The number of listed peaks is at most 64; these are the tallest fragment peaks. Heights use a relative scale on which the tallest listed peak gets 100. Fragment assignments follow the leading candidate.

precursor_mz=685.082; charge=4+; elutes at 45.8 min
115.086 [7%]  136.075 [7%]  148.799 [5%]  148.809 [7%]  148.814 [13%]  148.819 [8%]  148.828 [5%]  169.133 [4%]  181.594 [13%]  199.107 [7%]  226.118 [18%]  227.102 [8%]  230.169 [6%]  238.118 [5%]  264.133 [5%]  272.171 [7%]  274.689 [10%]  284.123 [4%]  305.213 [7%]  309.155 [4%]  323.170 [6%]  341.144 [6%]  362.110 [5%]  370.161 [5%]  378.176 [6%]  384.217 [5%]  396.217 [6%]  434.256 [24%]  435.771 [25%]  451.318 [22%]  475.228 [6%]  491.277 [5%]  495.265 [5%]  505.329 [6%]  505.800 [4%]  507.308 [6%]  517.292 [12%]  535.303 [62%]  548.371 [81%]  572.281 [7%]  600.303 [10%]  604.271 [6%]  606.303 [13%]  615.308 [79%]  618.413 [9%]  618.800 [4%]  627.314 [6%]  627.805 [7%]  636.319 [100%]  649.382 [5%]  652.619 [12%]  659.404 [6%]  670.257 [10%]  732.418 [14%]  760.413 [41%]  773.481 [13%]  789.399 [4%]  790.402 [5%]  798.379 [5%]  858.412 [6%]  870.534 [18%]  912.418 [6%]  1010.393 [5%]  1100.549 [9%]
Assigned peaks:
226.118: int(PAG)
274.689: y2(2+)
284.123: int(PEG)
305.213: tag ion
309.155: int(GGPP)
323.170: int(PQP)
341.144: int(PEGG)
362.110: int(PPS(ph))
434.256: b1
435.771: y5(2+)
451.318: y1
505.800: y7-98(2+)
507.308: a2
517.292: b2-18
535.303: b2
548.371: y2
659.404: y3-17
732.418: a4
760.413: b4
773.481: y4
870.534: y5
1100.549: b8
Call: (tmtpro)-ETPQPEGGPPS(ph)PAGT(ph)PPQPK(tmtpro), probability 0.90
Elemental formula: C102[13C]14H185N25[15N]4O42P2 | Theoretical neutral mass: 2736.3058 Da | Backbone bonds with an ion: 8 of 19 | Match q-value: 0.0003 | Protein's organism: Mus musculus

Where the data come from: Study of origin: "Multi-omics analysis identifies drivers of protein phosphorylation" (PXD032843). The origin of the sample is Mus musculus. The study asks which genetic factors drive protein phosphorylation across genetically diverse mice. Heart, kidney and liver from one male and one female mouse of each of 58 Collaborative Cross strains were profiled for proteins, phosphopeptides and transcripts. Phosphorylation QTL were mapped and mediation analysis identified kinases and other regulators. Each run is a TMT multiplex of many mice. Recorded for this sample: strain: Collaborative Cross strains (mixed in multiplex); material: heart; treatment: fasted 6 hours; extract: Fe-NTA phosphopeptide enrichment; multiplexed samples: male and female mice of 58 Collaborative Cross strains plus pooled reference. Digestion of the proteins employed trypsin. Ion dissociation was performed by HCD.